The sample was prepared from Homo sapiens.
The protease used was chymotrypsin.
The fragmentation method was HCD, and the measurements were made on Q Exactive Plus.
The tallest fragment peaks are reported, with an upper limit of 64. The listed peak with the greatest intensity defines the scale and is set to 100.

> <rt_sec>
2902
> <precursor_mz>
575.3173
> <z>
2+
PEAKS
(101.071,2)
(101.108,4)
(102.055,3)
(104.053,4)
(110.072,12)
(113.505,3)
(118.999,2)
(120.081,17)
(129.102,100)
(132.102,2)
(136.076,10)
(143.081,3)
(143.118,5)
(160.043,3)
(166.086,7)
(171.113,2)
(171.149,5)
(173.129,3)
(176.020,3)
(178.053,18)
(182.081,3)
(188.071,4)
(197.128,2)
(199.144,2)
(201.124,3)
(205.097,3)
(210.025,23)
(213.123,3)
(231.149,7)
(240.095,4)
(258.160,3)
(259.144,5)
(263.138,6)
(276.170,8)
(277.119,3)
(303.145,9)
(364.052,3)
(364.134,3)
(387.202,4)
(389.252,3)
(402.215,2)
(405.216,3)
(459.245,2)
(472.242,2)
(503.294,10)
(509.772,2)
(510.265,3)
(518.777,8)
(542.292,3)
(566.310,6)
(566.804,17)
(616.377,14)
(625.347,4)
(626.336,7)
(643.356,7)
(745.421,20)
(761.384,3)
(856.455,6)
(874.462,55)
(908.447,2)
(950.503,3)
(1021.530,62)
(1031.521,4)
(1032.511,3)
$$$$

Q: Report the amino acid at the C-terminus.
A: Leucine or isoleucine, written L/I.

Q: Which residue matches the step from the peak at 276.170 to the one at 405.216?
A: Gap 129.046: glutamate (E), residue mass 129.043.

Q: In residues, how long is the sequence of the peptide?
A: 9 residues.

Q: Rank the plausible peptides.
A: KFEELNRTL
Reliability: 99%

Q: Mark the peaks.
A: 101.108 a1, 102.055 immonium E, 120.081 immonium F, 132.102 y1, 258.160 b2-H2O, 259.144 b2-NH3, 276.170 b2, 277.119 internal-FE, 387.202 b3-H2O, 389.252 y3, 405.216 b3, 459.245 b7++, 503.294 y4, 509.772 b8++, 566.310 parent-H2O++, 566.804 parent-NH3++, 616.377 y5, 745.421 y6, 761.384 b6, 856.455 y7-H2O, 874.462 y7, 1021.530 y8

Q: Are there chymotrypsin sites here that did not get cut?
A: 2 in total, after F2 and L5.

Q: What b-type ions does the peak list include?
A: b2, b3, b6, b7 and b8.

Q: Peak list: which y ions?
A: y1, y3, y4, y5, y6, y7 and y8.

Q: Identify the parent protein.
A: Eukaryotic translation initiation factor 3 subunit L (EIF3L, Q9Y262), residues 549 to 557.